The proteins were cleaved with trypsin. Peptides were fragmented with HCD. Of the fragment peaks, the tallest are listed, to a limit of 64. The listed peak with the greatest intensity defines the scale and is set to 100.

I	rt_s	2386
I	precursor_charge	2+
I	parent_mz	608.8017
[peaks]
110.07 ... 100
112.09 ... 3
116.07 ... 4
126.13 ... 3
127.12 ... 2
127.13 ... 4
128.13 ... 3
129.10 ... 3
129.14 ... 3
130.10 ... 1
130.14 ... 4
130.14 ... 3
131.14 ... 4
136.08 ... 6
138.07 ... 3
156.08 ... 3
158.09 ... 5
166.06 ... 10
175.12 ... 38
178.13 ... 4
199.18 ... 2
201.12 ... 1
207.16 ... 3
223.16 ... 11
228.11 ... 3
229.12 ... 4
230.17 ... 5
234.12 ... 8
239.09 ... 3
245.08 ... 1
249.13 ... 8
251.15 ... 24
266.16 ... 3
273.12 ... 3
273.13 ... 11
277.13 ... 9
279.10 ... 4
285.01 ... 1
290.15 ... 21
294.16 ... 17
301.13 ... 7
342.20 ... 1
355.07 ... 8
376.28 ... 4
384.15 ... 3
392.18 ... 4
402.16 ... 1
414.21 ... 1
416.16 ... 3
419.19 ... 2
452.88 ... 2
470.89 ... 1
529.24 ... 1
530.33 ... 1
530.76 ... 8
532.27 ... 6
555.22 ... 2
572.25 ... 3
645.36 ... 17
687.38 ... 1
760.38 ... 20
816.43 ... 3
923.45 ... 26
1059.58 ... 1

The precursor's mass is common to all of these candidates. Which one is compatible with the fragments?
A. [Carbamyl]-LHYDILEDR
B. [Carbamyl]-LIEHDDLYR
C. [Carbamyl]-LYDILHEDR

A

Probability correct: 99%
Ions assigned:
- 110.07: Imm-H
- 112.09: Imm-R-17
- 129.10: a1
- 136.08: Imm-Y
- 158.09: y1-17
- 175.12: y1
- 201.12: internal DI-28
- 229.12: internal DI
- 245.08: internal ED
- 266.16: a2
- 273.12: y2-17
- 273.13: internal HY-28
- 279.10: internal YD
- 290.15: y2
- 294.16: b2
- 301.13: internal HY
- 342.20: internal DIL
- 392.18: internal YDI
- 402.16: y3-17
- 416.16: internal HYD
- 419.19: y3
- 529.24: internal HYDI
- 530.76: y8(2+)
- 532.27: y4
- 572.25: b4
- 645.36: y5
- 760.38: y6
- 923.45: y7